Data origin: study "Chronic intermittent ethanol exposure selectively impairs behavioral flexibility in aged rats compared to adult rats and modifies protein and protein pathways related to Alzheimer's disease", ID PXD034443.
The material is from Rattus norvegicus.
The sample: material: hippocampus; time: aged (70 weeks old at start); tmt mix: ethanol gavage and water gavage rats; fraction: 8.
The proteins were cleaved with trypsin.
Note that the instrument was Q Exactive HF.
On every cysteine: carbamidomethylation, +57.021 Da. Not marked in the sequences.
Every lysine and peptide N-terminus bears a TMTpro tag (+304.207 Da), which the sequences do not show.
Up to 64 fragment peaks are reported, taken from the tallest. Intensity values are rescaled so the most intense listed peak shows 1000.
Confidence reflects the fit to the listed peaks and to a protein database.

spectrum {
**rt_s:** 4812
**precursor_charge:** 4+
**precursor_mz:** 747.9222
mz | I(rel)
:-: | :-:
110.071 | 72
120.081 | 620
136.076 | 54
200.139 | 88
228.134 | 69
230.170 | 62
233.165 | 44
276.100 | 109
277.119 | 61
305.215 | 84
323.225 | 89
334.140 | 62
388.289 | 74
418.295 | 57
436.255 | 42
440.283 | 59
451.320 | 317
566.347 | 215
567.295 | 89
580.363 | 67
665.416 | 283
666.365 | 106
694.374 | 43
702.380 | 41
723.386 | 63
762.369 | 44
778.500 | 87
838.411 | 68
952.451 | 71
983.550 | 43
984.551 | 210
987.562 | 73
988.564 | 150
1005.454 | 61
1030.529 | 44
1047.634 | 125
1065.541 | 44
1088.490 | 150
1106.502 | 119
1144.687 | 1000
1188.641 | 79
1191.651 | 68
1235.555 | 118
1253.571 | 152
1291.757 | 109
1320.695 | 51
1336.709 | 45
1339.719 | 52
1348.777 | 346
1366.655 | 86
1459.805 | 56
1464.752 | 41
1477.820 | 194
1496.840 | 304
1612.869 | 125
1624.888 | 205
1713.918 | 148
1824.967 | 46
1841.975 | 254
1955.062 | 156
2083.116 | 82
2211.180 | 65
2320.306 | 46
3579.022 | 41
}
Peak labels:
- y_1 +K, 451.32
- y_2 +D, 566.35
- y_3 +V, 665.42
- y_4 +I, 778.50
- b_1 +M, 436.26
- b_2 +M, 567.30
- b_3 +V, 666.37
- b_4 +G, 723.39
- b_5 +N[Deamidated], 838.41
- b_6 +N, 952.45
- b_7 +L, 1065.54
- b_9 +KD, 1612.87
- b_10 +T, 1713.92
- b_11 +Q, 1841.98
- b_12 +L, 1955.06
- b_13 +Q, 2083.12
- b_14 +Q, 2211.18
- tag ion, 305.22
Peptide call: MMVGN[Deamidated]NLKDTQLQQIVDK
Match confidence: probable, 95%
Close rivals: MMVGNN[Deamidated]LKDTQLQQIVDK, unlikely, 5%
The site of the modification is ambiguous.
PTMs: deamidation on N5 | Molecular formula: C111[13C]21H225N27[15N]6O39S2 | Error: -0.3 ppm | Matched intensity: 29% | Protein's organism: Rattus norvegicus